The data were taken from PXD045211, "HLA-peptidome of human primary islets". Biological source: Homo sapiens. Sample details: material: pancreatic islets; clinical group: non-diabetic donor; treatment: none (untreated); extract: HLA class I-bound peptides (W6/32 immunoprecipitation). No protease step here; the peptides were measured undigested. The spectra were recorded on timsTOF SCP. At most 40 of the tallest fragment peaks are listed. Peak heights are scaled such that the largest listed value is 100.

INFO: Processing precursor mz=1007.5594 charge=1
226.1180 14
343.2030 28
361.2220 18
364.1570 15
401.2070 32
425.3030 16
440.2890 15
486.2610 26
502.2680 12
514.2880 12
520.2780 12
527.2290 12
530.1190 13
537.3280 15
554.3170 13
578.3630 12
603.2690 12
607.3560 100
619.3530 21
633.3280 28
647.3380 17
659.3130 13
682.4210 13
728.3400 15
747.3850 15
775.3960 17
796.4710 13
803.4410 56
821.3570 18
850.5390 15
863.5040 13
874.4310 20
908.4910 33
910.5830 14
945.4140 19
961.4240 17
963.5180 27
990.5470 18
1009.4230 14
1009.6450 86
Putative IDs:
1. ALTDFVRSV 90%
Modified residues: none
Formula: C45H74N12O14
Monoisotopic mass: 1006.5447 Da
Matched intensity: 31%
From protein: Protein CutA (CUTA, O60888)
Species: Homo sapiens
Stretches of unproven order: A1-D4, F5-V6, S8-V9
Annotated peaks: [(343.2030, "y3-H2O"), (361.2220, "y3"), (401.2070, "b4"), (607.3560, "y5"), (619.3530, "a6"), (647.3380, "b6"), (803.4410, "b7")]